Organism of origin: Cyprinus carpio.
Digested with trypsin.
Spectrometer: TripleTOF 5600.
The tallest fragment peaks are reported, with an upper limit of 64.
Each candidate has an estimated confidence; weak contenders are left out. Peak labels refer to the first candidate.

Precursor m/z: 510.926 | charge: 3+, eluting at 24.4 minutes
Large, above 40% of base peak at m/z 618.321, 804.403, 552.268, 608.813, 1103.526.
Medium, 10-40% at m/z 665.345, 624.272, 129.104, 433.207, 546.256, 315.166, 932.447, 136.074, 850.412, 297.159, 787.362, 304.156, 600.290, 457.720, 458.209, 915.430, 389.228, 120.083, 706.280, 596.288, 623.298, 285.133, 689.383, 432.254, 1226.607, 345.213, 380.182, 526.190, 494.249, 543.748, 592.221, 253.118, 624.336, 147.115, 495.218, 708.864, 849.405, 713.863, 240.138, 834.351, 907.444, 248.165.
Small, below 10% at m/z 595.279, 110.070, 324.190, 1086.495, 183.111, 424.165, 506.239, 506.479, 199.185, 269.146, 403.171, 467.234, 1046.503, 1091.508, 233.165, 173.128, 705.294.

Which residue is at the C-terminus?
R, arginine.

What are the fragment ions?
304.156: y(2) +ER
433.207: y(3) +E
618.321: y(5) +GK
804.403: y(6) +W
932.447: y(7) +Q
1046.503: y(8) +N
1103.526: y(9) +G
552.268: y(9)^2+
608.813: y(10)^2+ +I
665.345: y(11)^2+ +L
708.864: y(12)^2+ +S
315.166: b(3) +NSL
787.362: y(6)-NH3
915.430: y(7)-NH3
457.720: y(7)-H2O^2+
1086.495: y(9)-NH3
543.748: y(9)-NH3^2+
600.290: y(10)-NH3^2+
297.159: b(3)-H2O

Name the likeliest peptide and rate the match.
NSLIGNQWGKEER
Reliability: 0.99

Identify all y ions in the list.
y2, y3, y5, y6, y7, y8, y9, y10, y11 and y12.